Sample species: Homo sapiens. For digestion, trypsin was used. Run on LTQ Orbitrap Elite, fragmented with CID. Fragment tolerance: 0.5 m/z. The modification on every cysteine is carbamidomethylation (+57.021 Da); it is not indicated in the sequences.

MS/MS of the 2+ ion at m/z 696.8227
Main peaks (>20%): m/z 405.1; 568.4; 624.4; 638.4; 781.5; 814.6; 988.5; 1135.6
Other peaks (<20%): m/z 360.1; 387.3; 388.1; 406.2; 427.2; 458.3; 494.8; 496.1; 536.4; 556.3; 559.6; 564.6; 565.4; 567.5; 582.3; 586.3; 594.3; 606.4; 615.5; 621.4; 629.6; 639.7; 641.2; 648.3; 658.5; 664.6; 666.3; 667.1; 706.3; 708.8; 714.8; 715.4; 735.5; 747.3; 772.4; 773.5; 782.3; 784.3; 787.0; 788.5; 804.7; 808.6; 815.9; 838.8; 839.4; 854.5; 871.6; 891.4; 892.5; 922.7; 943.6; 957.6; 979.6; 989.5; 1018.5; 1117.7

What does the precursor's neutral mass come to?
It is 1391.631 Da, since (m/z − 1.00728) × 2 gives that value.

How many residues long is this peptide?
12 residues.

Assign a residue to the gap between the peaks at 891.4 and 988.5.
The residue matching the gap of 97.1 is proline (P), residue mass 97.1.

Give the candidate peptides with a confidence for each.
CPFPSRPDNGFV
Chance of being right: 99%

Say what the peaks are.
b3-H2O+ = 387.3, b3-NH3+ = 388.1, b3+ = 405.1, b3+ isotope = 406.2, y9++ = 494.8, y10++ = 568.4, b11++ = 638.4, y6+ = 648.3, y8+ = 891.4, y9+ = 988.5, y9+ isotope = 989.5, y10+ = 1135.6

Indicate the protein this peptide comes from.
Beta-2-glycoprotein 1 (APOH, P02749), residues 205 to 216.